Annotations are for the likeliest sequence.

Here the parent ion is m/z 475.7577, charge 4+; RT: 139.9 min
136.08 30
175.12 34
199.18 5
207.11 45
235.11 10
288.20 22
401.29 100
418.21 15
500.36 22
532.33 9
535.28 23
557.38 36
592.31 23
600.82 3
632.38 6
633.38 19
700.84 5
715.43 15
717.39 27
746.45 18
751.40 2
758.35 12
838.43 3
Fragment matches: y1 +R = 175.12, y2 +L = 288.20, y3 +L = 401.29, y4 +V = 500.36, y5 +G = 557.38, b10++ = 535.28, b11++ +N = 592.31, b13++ +C[Carbamidomethyl]G = 700.84
Proposed peptide: KLLDEGRAGENC[Carbamidomethyl]GVLLR (prob. 90%)
Modifications: carbamidomethylation on C12; Formula: C79H138N26O26S; Calculated monoisotopic mass: 1898.9996 Da; Precursor error: +1.1 ppm; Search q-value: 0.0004; Measured neutral mass: 1899.002 Da; Order taken from the database: K1-E10

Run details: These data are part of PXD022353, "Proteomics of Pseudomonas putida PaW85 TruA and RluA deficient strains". Source organism: Pseudomonas putida KT2440. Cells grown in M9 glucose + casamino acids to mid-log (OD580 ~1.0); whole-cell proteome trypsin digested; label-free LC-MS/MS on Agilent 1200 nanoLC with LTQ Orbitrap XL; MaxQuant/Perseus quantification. Experimental condition: strain: PaW85 (KT2440 isogenic); material: whole cells; genotype: wild type; medium: M9 glucose + casamino acids; time: mid-log phase. Proteins were digested with trypsin. MS instrument: LTQ Orbitrap XL.